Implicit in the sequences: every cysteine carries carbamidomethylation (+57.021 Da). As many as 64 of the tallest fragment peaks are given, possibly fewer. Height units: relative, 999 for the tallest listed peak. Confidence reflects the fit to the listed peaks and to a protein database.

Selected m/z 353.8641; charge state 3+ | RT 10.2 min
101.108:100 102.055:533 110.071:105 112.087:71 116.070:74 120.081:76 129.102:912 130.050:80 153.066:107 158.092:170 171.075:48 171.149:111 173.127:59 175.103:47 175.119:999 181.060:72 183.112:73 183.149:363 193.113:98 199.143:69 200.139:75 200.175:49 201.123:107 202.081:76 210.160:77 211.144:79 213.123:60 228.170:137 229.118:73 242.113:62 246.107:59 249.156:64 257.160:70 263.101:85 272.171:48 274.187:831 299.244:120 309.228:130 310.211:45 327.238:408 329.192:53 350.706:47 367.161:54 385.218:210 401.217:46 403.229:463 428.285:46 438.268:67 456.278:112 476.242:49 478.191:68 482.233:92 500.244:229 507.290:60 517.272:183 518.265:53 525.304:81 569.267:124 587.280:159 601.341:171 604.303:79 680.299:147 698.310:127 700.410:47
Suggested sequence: KVVESNEVR
Reliability: very strong
Could also be: n/a
PTMs: none
Chemical formula: C44H78N14O16
Calculated monoisotopic mass: 1058.5720 Da
Share of listed intensity explained: 62%
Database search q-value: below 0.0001
Source protein: Histidine--tRNA ligase, cytoplasmic (AXG93_3415s1320, A0A176WGV7)
Species: Marchantia polymorpha
Measured neutral mass: 1058.570 Da
Labelled peaks: 175.119 -> y1, 274.187 -> y2, 403.229 -> y3, 517.272 -> y4, 604.303 -> y5, 228.170 -> b2, 327.238 -> b3, 456.278 -> b4, 158.092 -> y1-17, 257.160 -> y2-17, 385.218 -> y3-18, 193.113 -> y3-18^2, 500.244 -> y4-17, 587.280 -> y5-17, 210.160 -> b2-18, 211.144 -> b2-17, 309.228 -> b3-18, 310.211 -> b3-17, 438.268 -> b4-18, 525.304 -> b5-18, 101.108 -> a1, 200.175 -> a2, 299.244 -> a3, 428.285 -> a4, 171.149 -> internal VV-28, 199.143 -> internal VV, 201.123 -> internal VE-28, 202.081 -> internal SN, 229.118 -> internal VE, 102.055 -> Imm-E, 112.087 -> Imm-R-17

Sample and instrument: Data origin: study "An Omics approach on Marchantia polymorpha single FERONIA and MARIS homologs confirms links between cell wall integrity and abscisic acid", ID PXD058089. Sample organism: Marchantia polymorpha. Conditions of this sample: run type: fraction series; material: thallus with rhizoids; pooled conditions: Tak-1, Tak-2, Mpfer-1, Mpmri-1; extract: strong cation exchange fractionation; fraction: SCX fraction 8. Digestion of the proteins employed trypsin. Run on Q Exactive Plus, fragmented with HCD.